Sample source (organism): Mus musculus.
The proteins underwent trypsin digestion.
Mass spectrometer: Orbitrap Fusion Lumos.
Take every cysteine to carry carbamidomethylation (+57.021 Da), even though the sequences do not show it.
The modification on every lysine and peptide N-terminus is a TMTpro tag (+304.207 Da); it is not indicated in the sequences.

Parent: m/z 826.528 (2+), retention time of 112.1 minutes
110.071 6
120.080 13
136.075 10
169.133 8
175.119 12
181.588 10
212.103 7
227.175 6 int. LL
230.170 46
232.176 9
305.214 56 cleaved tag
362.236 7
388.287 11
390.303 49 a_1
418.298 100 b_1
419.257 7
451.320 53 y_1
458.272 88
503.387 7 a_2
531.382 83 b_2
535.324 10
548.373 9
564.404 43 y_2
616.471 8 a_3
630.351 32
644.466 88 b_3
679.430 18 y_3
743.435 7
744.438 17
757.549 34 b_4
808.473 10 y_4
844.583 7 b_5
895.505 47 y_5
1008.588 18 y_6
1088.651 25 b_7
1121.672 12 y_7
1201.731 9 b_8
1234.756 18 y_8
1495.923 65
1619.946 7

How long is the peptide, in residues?
It has 9 residues.

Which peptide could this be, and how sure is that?
ILLISEDLK - secure

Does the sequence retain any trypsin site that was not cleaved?
None present.

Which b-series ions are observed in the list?
b1, b2, b3, b4, b5, b7 and b8.

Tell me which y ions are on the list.
y1, y2, y3, y4, y5, y6, y7 and y8.

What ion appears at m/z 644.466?
The peak at m/z 644.466 comes from b_3, that is, the first 3 residues (ILL), charge 1+.